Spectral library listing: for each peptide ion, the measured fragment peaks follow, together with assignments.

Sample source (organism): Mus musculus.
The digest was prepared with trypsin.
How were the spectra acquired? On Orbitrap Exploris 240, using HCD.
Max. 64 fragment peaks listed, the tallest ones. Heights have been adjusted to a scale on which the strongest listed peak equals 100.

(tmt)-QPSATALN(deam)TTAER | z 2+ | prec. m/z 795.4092
mz=110.070, h=25
mz=115.085, h=5
mz=136.957, h=5
mz=138.053, h=7
mz=146.673, h=4
mz=169.094, h=4
mz=173.147, h=13
mz=175.116, h=44, assignment=y1
mz=175.154, h=10
mz=185.089, h=7, assignment=int PS
mz=186.151, h=4
mz=188.157, h=8
mz=191.667, h=5
mz=204.083, h=6
mz=224.815, h=4
mz=228.107, h=8
mz=230.167, h=74, assignment=intact tag
mz=247.193, h=14
mz=248.177, h=11
mz=256.125, h=5, assignment=int PSA
mz=269.460, h=4
mz=330.229, h=57, assignment=a1
mz=348.691, h=7
mz=357.171, h=5, assignment=int PSAT
mz=358.223, h=70, assignment=b1
mz=376.270, h=5
mz=403.062, h=4
mz=410.198, h=5
mz=428.207, h=4, assignment=int PSATA
mz=470.708, h=5
mz=476.238, h=6, assignment=y4
mz=505.189, h=4
mz=533.259, h=9
mz=538.331, h=5
mz=577.285, h=60, assignment=y5
mz=585.346, h=5, assignment=a4
mz=595.333, h=6, assignment=b4-H2O
mz=599.676, h=4
mz=613.341, h=8, assignment=b4
mz=638.299, h=4
mz=656.314, h=10
mz=681.309, h=5
mz=682.364, h=4
mz=692.312, h=7, assignment=y6
mz=714.388, h=15, assignment=b5
mz=767.409, h=5, assignment=b6-H2O
mz=778.349, h=4
mz=785.421, h=12, assignment=b6
mz=786.888, h=6, assignment=prec-NH3(2+)
mz=876.428, h=9, assignment=y8
mz=898.504, h=7, assignment=b7
mz=977.475, h=7, assignment=y9
mz=1013.532, h=12, assignment=b8
mz=1066.370, h=5
mz=1135.541, h=7, assignment=y11
mz=1188.566, h=10
mz=1214.589, h=11, assignment=y12-H2O
mz=1232.591, h=100, assignment=y12
mz=1388.664, h=5
mz=1417.668, h=8
mz=1431.687, h=9
mz=1432.690, h=12
mz=1434.687, h=19
mz=1435.696, h=29
ID confidence: 99%

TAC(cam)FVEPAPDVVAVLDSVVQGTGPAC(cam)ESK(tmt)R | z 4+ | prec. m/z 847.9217
mz=120.079, h=18, assignment=immonium F
mz=133.041, h=38, assignment=immonium C(cam)
mz=136.074, h=13
mz=169.095, h=13, assignment=int PA
mz=171.110, h=13, assignment=int VA
mz=175.116, h=14, assignment=y1
mz=213.083, h=34, assignment=int PD
mz=228.105, h=24
mz=228.130, h=14, assignment=int VQ
mz=229.115, h=14, assignment=int VE
mz=230.167, h=30, assignment=intact tag
mz=242.110, h=12
mz=284.119, h=16, assignment=int APD
mz=284.155, h=13
mz=298.135, h=19, assignment=int EPA
mz=312.150, h=25, assignment=int PDV
mz=333.117, h=29, assignment=b3
mz=376.270, h=16
mz=381.172, h=14, assignment=int PAPD
mz=389.176, h=14
mz=401.197, h=11, assignment=int DSVV
mz=411.217, h=17, assignment=int PDVV
mz=480.183, h=15, assignment=b4
mz=480.238, h=16, assignment=int PAPDV
mz=482.254, h=24, assignment=int PDVVA
mz=504.326, h=22
mz=538.778, h=13, assignment=y7(2+)
mz=539.283, h=21
mz=561.240, h=15, assignment=b5-H2O
mz=567.293, h=20, assignment=y8(2+)
mz=573.837, h=10
mz=579.251, h=14, assignment=b5
mz=579.303, h=12, assignment=int PAPDVV
mz=617.814, h=19, assignment=y9(2+)
mz=630.382, h=19
mz=643.799, h=12
mz=646.324, h=73, assignment=y10(2+)
mz=650.341, h=24
mz=690.281, h=13, assignment=b6-H2O
mz=701.843, h=18, assignment=y11-NH3(2+)
mz=702.341, h=23, assignment=y11-NH3(2+) 13C
mz=708.290, h=21, assignment=b6
mz=710.350, h=66, assignment=y11(2+)
mz=711.912, h=26
mz=717.376, h=13
mz=742.368, h=11
mz=749.410, h=12
mz=759.884, h=100, assignment=y12(2+)
mz=809.419, h=29, assignment=y13(2+)
mz=826.466, h=12
mz=833.930, h=19
mz=852.936, h=29, assignment=y14(2+)
mz=876.380, h=19, assignment=b8
mz=910.444, h=45, assignment=y15(2+)
mz=966.988, h=21, assignment=y16(2+)
mz=1016.527, h=20, assignment=y17(2+)
mz=1052.037, h=17, assignment=y18(2+)
mz=1076.559, h=12, assignment=y7
mz=1088.454, h=17, assignment=b10
mz=1133.573, h=19, assignment=y8
mz=1291.636, h=18, assignment=y10
mz=1419.696, h=21, assignment=y11
mz=1464.650, h=11
mz=1518.761, h=13, assignment=y12
ID confidence: 99%

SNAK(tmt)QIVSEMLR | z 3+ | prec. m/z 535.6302
mz=110.070, h=19
mz=115.049, h=7
mz=115.085, h=5
mz=120.079, h=5
mz=136.074, h=29
mz=156.111, h=6
mz=157.058, h=15
mz=158.090, h=9, assignment=y1-NH3
mz=167.042, h=8
mz=174.085, h=6, assignment=a2
mz=175.116, h=38, assignment=y1
mz=183.052, h=21
mz=185.053, h=9, assignment=b2-NH3
mz=187.141, h=7
mz=196.141, h=5
mz=197.125, h=5
mz=202.079, h=41, assignment=b2
mz=214.152, h=7
mz=217.078, h=8, assignment=int SE
mz=228.094, h=17
mz=228.107, h=6
mz=230.167, h=100, assignment=intact tag
mz=246.121, h=5
mz=247.104, h=8
mz=248.177, h=8
mz=256.089, h=8, assignment=b3-NH3
mz=271.172, h=14, assignment=y2-NH3
mz=273.115, h=14, assignment=b3
mz=274.115, h=5
mz=293.177, h=7
mz=298.135, h=9, assignment=int VSE-H2O
mz=313.239, h=21
mz=315.687, h=6, assignment=b4(2+)
mz=316.146, h=9, assignment=int VSE
mz=330.265, h=16
mz=348.117, h=7, assignment=int SEM
mz=375.286, h=5
mz=376.270, h=8
mz=386.255, h=11
mz=402.212, h=5, assignment=y3-NH3
mz=419.236, h=14, assignment=y3
mz=429.296, h=19, assignment=int AK(tmt)
mz=446.321, h=8
mz=472.301, h=8
mz=486.316, h=12, assignment=int K(tmt)Q
mz=543.336, h=7, assignment=int NAK(tmt)
mz=548.278, h=7, assignment=y4
mz=557.352, h=19, assignment=int AK(tmt)Q
mz=571.358, h=6
mz=588.384, h=6
mz=602.373, h=8, assignment=a4
mz=613.341, h=8, assignment=b4-NH3
mz=630.367, h=24, assignment=b4
mz=635.307, h=49, assignment=y5
mz=647.396, h=5
mz=666.890, h=8, assignment=y9(2+)
mz=667.388, h=9, assignment=y9(2+) 13C
mz=702.401, h=6, assignment=y10(2+)
mz=734.374, h=70, assignment=y6
mz=758.424, h=12, assignment=b5
mz=814.406, h=6
mz=815.411, h=7
mz=847.455, h=20, assignment=y7
mz=975.515, h=10, assignment=y8
ID confidence: 99%

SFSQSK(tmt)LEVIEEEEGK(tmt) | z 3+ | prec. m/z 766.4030
mz=110.070, h=36
mz=120.079, h=43, assignment=immonium F
mz=136.074, h=65
mz=155.079, h=10
mz=162.089, h=7
mz=173.147, h=8
mz=175.117, h=9
mz=181.094, h=10
mz=185.089, h=7
mz=201.120, h=7
mz=207.110, h=51, assignment=a2
mz=213.083, h=8
mz=215.135, h=9, assignment=int LE-CO
mz=216.094, h=10, assignment=int SQ
mz=228.105, h=12
mz=230.166, h=100, assignment=intact tag
mz=235.104, h=18, assignment=b2
mz=241.078, h=8, assignment=int EE-H2O
mz=243.130, h=11, assignment=int LE
mz=244.088, h=6
mz=248.177, h=12
mz=259.089, h=7, assignment=int EE
mz=313.238, h=10
mz=376.270, h=54, assignment=y1
mz=410.728, h=6
mz=427.281, h=8, assignment=int SK(tmt)-H2O
mz=433.290, h=49, assignment=y2
mz=445.291, h=11, assignment=int SK(tmt)
mz=455.718, h=8
mz=495.280, h=7, assignment=b7-H2O(2+)
mz=515.802, h=7
mz=522.288, h=7
mz=534.337, h=17
mz=552.308, h=10
mz=556.286, h=8
mz=559.796, h=10, assignment=b8-H2O(2+)
mz=562.330, h=50, assignment=y3
mz=610.324, h=7
mz=615.080, h=9
mz=629.274, h=6
mz=642.364, h=9
mz=660.379, h=9, assignment=int SQSK(tmt)
mz=687.412, h=18, assignment=int SK(tmt)LE
mz=691.370, h=45, assignment=y4
mz=691.415, h=8
mz=697.052, h=8
mz=701.356, h=7
mz=745.402, h=8
mz=751.409, h=8
mz=800.440, h=8
mz=802.400, h=13, assignment=y5-H2O
mz=820.411, h=38, assignment=y5
mz=820.959, h=18
mz=894.473, h=16, assignment=b6
mz=902.498, h=22
mz=931.444, h=9, assignment=y6-H2O
mz=949.449, h=36, assignment=y6
mz=1007.555, h=14, assignment=b7
mz=1062.537, h=21, assignment=y7
mz=1065.334, h=7
mz=1136.596, h=30, assignment=b8
mz=1161.602, h=13, assignment=y8
mz=1556.452, h=7
mz=1917.747, h=7
ID confidence: 99%